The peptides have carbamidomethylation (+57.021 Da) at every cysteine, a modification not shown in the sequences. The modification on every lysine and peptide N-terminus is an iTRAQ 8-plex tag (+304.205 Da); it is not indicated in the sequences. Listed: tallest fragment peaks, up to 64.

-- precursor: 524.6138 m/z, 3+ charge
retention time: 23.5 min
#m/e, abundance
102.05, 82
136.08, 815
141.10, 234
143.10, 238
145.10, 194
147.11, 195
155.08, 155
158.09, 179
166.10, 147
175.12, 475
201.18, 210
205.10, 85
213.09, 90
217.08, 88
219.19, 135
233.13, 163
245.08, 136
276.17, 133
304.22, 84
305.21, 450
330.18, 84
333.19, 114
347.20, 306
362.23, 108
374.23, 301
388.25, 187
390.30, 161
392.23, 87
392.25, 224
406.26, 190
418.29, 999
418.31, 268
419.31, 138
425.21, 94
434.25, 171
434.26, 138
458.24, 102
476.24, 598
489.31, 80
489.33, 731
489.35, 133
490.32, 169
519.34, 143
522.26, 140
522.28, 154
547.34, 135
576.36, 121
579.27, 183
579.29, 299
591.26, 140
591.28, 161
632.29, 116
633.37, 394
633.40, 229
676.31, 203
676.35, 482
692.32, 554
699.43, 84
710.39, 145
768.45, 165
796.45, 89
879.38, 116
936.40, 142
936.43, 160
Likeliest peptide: ELYVAAQGTCR
Reliability: possible, 40%
Other candidates: LGDSFAPGSLM[+15.9949]R picked at isotope +1 [unlikely, 10%]
Another sequence also explains some of the peaks.
Assignments (best match):
175.12 → y1
692.32 → y6
434.25 → b1
547.34 → b2
710.39 → b3
158.09 → y1-NH3
406.26 → a1
519.34 → a2
102.05 → Imm-E
136.08 → Imm-Y
305.21 → tag ion

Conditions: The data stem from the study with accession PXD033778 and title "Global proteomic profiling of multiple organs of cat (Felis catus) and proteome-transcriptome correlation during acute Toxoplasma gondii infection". The sample derives from Felis catus. Experimental condition: time: 7 days post-infection. Proteins were proteolysed with trypsin. These spectra were measured on TripleTOF 5600.